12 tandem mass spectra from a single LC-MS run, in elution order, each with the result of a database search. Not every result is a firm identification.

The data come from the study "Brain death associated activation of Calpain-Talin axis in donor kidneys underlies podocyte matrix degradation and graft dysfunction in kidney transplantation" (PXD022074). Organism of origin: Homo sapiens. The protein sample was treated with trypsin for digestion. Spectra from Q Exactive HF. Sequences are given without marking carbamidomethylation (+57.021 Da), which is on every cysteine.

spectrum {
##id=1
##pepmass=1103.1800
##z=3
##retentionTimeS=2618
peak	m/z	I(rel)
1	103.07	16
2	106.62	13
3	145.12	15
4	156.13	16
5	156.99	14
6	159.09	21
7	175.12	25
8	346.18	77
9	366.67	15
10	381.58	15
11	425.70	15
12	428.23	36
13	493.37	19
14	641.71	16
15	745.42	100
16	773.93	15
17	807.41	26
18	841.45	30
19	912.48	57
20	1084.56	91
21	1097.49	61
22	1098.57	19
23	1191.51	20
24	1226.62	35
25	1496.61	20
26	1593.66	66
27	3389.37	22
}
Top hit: RGVDVSQVAWQSKGDTPSSCCIINNSN[Deamidated]GNR (high, 85%) or something else (very low, 15%)
Marked peaks: y1 at 175.12 | y3 at 346.18 | y13 at 1496.61 | y14 at 1593.66 | b4 at 428.23 | b8 at 841.45 | b9 at 912.48 | b10 at 1098.57 | b11 at 1226.62 | b15(2+) at 807.41 | precursor-NH3(3+) at 1097.49 | Imm-W at 159.09

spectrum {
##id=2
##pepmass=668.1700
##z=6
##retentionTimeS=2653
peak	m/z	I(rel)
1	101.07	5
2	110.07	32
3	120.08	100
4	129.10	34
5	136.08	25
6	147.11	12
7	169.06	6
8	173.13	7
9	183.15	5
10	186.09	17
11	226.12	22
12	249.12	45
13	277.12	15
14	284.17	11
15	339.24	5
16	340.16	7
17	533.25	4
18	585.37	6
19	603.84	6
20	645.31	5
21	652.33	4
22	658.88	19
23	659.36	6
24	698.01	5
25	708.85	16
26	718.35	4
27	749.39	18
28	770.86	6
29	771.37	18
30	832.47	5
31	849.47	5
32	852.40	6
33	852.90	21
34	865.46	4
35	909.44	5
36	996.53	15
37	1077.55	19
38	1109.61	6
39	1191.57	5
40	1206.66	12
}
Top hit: FEGQFSINKVPGNFHVSTHSATAQPQNPDMTHVIHK isolated at M+3 (low, 40%) or FEGQFSIN[Deamidated]KVPGNFHVSTHSATAQPQNPDMTHVIHK isolated at M+2 (very low, 10%) or FEGQFSINKVPGN[Deamidated]FHVSTHSATAQPQNPDMTHVIHK isolated at M+2 (very low, 10%) or something else (low, 40%)
Marked peaks, taking the likeliest candidate: y1 at 147.11 | y2 at 284.17 | y7 at 865.46 | y9 at 1077.55 | y12(2+) at 708.85 | b2 at 277.12 | y1-H2O at 129.10 | a2 at 249.12 | internal QP at 226.12 | internal PQN at 340.16 | Imm-Q at 101.07 | Imm-H at 110.07 | Imm-F at 120.08

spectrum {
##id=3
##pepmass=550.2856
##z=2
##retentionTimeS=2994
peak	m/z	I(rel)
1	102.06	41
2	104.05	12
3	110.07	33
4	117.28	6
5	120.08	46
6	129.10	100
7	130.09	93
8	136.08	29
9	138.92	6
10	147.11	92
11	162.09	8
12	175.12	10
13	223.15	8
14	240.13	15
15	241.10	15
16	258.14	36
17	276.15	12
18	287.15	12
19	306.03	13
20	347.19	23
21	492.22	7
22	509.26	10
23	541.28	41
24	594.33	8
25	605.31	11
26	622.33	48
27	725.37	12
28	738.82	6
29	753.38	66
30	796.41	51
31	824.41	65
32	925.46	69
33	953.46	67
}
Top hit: [Acetyl]-FRYLMAEK (moderate, 75%) or something else (very low, 25%)
Marked peaks: y1 at 147.11 | y2 at 276.15 | y3 at 347.19 | b4 at 622.33 | b5 at 753.38 | b6 at 824.41 | b7 at 953.46 | y1-H2O at 129.10 | y1-NH3 at 130.09 | y2-H2O at 258.14 | b3-NH3 at 492.22 | b4-NH3 at 605.31 | a1 at 162.09 | a6 at 796.41 | a7 at 925.46 | precursor-H2O(2+) at 541.28 | Imm-E at 102.06 | Imm-M at 104.05 | Imm-F at 120.08 | Imm-Y at 136.08

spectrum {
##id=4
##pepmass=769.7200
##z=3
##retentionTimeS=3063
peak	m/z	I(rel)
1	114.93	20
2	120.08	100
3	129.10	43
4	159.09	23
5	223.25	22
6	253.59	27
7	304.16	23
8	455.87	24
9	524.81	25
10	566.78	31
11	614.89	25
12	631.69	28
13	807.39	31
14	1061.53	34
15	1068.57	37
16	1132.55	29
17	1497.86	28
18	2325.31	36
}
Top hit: IAFSCPQKELPDLEDLM[Oxidation]KR isolated at M+1 (low, 60%) or something else (low, 40%)
Marked peaks: y6 at 807.39 | y9 at 1132.55 | y9(2+) at 566.78 | b9 at 1061.53 | y9-CH4SO at 1068.57 | Imm-F at 120.08

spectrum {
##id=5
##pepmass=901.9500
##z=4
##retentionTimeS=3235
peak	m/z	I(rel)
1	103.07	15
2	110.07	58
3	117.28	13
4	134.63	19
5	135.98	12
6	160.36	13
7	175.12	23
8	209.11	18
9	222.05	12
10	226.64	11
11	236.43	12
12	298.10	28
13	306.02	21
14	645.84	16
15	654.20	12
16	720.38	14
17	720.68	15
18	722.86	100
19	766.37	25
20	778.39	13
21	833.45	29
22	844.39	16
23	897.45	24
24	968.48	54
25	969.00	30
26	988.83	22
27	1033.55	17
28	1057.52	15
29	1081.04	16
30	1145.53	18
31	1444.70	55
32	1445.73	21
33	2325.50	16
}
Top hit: VTMATHPDGFRLEGPLAAAHSPGPCTVLYEGPVR isolated at M+1 (low, 60%) or something else (low, 40%)
Marked peaks: y1 at 175.12 | y6 at 720.38 | y7 at 833.45 | y11(2+) at 645.84 | y13 at 1444.70 | y13(2+) at 722.86 | y14(2+) at 766.37 | b17(2+) at 897.45 | b19(2+) at 968.48 | b21(3+) at 720.68 | Imm-H at 110.07

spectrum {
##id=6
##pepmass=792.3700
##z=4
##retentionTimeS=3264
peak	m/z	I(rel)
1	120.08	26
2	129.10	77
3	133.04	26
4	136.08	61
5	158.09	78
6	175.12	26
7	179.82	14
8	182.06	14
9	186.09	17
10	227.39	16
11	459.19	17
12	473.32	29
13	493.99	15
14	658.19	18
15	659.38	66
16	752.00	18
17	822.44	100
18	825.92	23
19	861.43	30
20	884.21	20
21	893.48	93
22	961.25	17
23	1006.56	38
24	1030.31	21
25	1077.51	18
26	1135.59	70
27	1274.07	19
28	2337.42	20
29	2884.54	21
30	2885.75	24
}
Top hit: NAYARDEFTNTCAADSEIELAYADVAKR isolated at M+2 (low, 60%) or NAYARDEFTN[Deamidated]TCAADSEIELAYADVAKR isolated at M+1 (very low, 25%)
Marked peaks, taking the likeliest candidate: y1 at 175.12 | y4 at 473.32 | y6 at 659.38 | y7 at 822.44 | y8 at 893.48 | y9 at 1006.56 | y10 at 1135.59 | y15(2+) at 825.92 | y16(2+) at 861.43 | b2 at 186.09 | a2 at 158.09 | Imm-F at 120.08 | Imm-C(cam) at 133.04 | Imm-Y at 136.08

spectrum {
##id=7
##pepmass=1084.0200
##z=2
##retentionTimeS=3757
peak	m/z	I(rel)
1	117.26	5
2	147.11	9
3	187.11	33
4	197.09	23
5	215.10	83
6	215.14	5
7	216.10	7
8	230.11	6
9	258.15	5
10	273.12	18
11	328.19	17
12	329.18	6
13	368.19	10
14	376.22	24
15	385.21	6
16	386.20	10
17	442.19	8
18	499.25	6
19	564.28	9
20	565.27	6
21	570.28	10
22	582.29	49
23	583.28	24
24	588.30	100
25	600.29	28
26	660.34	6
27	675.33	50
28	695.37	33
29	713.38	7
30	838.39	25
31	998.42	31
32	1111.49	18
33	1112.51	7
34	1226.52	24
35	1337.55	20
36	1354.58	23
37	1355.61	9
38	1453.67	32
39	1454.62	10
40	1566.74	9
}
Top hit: [Carbamyl]-TAIGNTLVQDICYSPDTQK (moderate, 75%) or something else (very low, 25%)
Marked peaks: y1 at 147.11 | y3 at 376.22 | y5 at 588.30 | y6 at 675.33 | y7 at 838.39 | y8 at 998.42 | y9 at 1111.49 | y10 at 1226.52 | y11 at 1354.58 | y12 at 1453.67 | y13 at 1566.74 | b2 at 216.10 | b3 at 329.18 | b4 at 386.20 | y2-NH3 at 258.15 | y5-H2O at 570.28 | y11-NH3 at 1337.55 | b4-H2O at 368.19 | b6-H2O at 583.28 | internal TL at 215.14 | internal TQ at 230.11 | internal GNT at 273.12 | internal PDTQ at 442.19

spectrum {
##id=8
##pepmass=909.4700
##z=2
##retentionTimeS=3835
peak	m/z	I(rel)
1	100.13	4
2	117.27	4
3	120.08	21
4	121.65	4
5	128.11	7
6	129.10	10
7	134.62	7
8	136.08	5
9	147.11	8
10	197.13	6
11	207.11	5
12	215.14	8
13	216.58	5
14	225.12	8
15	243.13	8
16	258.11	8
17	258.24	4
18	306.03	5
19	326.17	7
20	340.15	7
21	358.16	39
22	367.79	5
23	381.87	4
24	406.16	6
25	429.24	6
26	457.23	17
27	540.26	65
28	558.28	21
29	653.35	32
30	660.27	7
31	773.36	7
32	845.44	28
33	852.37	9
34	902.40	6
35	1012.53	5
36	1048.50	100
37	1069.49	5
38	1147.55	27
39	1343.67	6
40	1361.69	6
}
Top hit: [Acetyl]-LSDVTLVPVSCSELEK (high, 90%)
Marked peaks: y1 at 147.11 | y7 at 852.37 | y9 at 1048.50 | y10 at 1147.55 | y12 at 1361.69 | b2 at 243.13 | b3 at 358.16 | b4 at 457.23 | b5 at 558.28 | y1-H2O at 129.10 | y12-H2O at 1343.67 | b2-H2O at 225.12 | b3-H2O at 340.15 | b5-H2O at 540.26 | b6-H2O at 653.35 | a1 at 128.11 | a2 at 215.14 | a4 at 429.24 | internal VP at 197.13 | internal PVSCSE at 660.27

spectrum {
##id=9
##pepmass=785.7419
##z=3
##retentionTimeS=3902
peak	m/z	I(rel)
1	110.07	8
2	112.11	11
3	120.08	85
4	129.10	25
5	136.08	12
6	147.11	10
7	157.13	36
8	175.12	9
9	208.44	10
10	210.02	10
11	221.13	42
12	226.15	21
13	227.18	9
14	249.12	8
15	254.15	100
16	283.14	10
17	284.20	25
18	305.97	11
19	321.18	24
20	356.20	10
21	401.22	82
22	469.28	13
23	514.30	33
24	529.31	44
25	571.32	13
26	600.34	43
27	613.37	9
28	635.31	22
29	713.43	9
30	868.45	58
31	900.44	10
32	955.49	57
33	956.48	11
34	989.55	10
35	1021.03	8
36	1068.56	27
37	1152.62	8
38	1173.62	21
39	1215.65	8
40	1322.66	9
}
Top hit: [Delta:H(2)C(2)]-INFLVNNGGGQFLSPAEHISSK (high, 90%)
Marked peaks: y1 at 147.11 | y3 at 321.18 | y5 at 571.32 | y8 at 868.45 | y10 at 1068.56 | y11 at 1215.65 | b2 at 254.15 | b3 at 401.22 | b4 at 514.30 | b5 at 613.37 | b9 at 955.49 | y1-H2O at 129.10 | a1 at 112.11 | a2 at 226.15 | internal PAEHIS at 635.31 | Imm-H at 110.07 | Imm-F at 120.08

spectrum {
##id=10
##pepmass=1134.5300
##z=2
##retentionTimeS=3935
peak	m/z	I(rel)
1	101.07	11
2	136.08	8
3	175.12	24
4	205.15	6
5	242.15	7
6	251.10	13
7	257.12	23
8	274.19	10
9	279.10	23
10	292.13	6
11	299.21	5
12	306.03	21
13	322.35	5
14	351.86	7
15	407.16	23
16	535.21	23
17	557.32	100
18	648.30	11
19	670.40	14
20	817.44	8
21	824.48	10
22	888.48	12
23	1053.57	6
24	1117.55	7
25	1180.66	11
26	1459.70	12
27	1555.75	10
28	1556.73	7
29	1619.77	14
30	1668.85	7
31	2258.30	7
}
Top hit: DYQQLCSQQDLAM[Oxidation]LPWVR isolated at M+1 (very high, 99%)
Marked peaks: y1 at 175.12 | y2 at 274.19 | y4 at 557.32 | y5 at 670.40 | y6 at 817.44 | y7 at 888.48 | y13 at 1619.77 | b2 at 279.10 | b3 at 407.16 | b4 at 535.21 | b5 at 648.30 | y7-CH4SO at 824.48 | y14-CH4SO at 1668.85 | a2 at 251.10 | internal QL at 242.15 | internal QQ at 257.12 | internal YQ at 292.13 | Imm-Q at 101.07 | Imm-Y at 136.08

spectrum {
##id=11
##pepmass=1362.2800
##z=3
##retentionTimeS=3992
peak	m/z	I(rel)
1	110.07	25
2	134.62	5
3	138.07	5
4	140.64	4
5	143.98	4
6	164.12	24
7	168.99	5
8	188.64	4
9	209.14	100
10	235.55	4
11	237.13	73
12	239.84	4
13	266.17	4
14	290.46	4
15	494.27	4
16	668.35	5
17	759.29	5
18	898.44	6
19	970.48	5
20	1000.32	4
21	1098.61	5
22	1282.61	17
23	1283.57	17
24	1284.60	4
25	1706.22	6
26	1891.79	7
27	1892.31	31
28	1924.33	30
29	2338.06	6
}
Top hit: HVPGASFFDIEECRDTASPYEMM[Oxidation]LPSEAGFAEYVGR isolated at M+3 (very low, 30%) or HVPGASFFDIEECRDTASPYEM[Oxidation]MLPSEAGFAEYVGR isolated at M+3 (very low, 30%) or something else (low, 40%)
Marked peaks, taking the likeliest candidate: y4 at 494.27 | y8 at 898.44 | y12 at 1282.61 | b2 at 237.13 | a2 at 209.14 | Imm-H at 110.07

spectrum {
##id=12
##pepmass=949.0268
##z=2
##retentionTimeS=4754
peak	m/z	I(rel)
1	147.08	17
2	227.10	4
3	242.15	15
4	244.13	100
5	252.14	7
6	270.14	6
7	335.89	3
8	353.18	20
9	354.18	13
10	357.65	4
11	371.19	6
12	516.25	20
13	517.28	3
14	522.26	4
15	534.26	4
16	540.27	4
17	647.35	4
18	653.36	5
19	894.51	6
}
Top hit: [Acetyl]-NITYLPAGQSVLLQLPQ (low, 40%) or something else (low, 60%)
Marked peaks: y1 at 147.08 | y2 at 244.13 | b2 at 270.14 | b3 at 371.19 | b4 at 534.26 | b5 at 647.35 | y2-NH3 at 227.10 | b2-H2O at 252.14 | b3-H2O at 353.18 | b4-H2O at 516.25 | a2 at 242.15 | internal PAGQ at 354.18 | internal PAGQSV at 540.27